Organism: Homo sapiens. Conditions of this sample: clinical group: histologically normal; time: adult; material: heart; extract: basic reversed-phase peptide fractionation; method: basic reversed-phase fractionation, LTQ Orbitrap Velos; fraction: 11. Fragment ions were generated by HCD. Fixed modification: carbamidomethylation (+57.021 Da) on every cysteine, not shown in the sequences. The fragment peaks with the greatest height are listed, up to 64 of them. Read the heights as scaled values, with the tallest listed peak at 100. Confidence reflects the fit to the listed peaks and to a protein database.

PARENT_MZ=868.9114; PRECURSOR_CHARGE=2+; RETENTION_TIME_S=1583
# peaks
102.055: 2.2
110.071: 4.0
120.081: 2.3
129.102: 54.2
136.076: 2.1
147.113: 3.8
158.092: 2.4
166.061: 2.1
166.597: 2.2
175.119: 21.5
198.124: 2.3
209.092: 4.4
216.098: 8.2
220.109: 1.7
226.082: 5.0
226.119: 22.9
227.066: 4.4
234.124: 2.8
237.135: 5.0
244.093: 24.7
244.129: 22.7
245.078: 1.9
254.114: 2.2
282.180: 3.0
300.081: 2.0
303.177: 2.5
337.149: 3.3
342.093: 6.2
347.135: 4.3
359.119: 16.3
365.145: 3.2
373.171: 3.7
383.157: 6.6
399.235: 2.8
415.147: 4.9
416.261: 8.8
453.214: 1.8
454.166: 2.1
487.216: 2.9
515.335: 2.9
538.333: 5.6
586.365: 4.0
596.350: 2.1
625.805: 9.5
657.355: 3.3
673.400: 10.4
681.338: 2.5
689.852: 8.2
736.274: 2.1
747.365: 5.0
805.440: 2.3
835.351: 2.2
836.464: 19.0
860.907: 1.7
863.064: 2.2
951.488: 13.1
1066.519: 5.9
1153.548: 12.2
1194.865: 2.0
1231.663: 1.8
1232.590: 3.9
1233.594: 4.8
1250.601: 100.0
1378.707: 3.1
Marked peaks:
* 1250.601 = y(11)
* 244.093 = b(2)
* 244.129 = DK internal
* 175.119 = y(1)
* 836.464 = y(7)
* 359.119 = b(3)
* 951.488 = y(8)
* 1153.548 = y(10)
* 673.400 = y(6)
* 625.805 = y(11)++
* 416.261 = y(3)
* 689.852 = y(12)++
* 216.098 = a(2)
* 342.093 = b(3)-NH3
* 1066.519 = y(9)
* 747.365 = y(13)++
* 226.082 = b(2)-H2O
* 415.147 = PSDD internal
* 1233.594 = y(11)-H2O isotope
* 227.066 = b(2)-NH3
* 586.365 = y(5)
* 1232.590 = y(11)-H2O
* 373.171 = EDK internal
* 1378.707 = y(12)
* 515.335 = y(4)
* 487.216 = b(4)
* 399.235 = y(3)-NH3
* 303.177 = y(2)
* 681.338 = y(12)-NH3++
* 158.092 = y(1)-NH3
* 102.055 = imm E
* 136.076 = imm Y
* 245.078 = ED internal
Putative peptide: NEDKPSDDYSAVLQR
Confidence: very high, 99%
Error: +4.0 ppm | Intensity explained: 68% | Cleavages seen: 13 of 14 | Protein match: Sarcalumenin (SRL, Q86TD4) | Species: Homo sapiens